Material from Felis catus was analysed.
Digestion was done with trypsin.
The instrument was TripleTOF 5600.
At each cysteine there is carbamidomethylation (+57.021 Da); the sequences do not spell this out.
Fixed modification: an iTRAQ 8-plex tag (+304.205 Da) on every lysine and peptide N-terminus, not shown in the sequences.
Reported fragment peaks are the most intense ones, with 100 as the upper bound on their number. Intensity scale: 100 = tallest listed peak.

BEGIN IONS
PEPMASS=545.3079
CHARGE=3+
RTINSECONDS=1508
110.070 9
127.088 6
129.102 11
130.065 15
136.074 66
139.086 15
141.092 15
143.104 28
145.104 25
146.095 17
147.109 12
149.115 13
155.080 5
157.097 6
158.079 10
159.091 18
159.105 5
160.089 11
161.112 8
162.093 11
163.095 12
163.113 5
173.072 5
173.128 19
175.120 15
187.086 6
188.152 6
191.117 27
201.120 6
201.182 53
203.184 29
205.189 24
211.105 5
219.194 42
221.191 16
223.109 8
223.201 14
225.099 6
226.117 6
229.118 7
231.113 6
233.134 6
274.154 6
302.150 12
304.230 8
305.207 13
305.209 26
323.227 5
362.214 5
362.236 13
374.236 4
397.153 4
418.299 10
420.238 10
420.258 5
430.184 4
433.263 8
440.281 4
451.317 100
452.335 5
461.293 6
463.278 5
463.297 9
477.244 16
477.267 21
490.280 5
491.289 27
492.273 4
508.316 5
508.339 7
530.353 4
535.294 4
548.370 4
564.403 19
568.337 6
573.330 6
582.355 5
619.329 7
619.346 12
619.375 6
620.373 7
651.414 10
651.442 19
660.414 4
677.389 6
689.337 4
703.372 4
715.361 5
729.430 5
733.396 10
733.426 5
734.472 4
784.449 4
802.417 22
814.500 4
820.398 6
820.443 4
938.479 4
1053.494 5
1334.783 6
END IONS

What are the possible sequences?
WQNSYSIK (confidence 99%)

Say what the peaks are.
  451.317 y1
  136.074 Y immonium
  491.289 b1
  802.417 b4-H2O
  651.442 y3
  564.403 y2
  159.091 W immonium
  619.346 b2
  733.396 b3
  463.297 a1
  1053.494 b6-NH3
  814.500 y4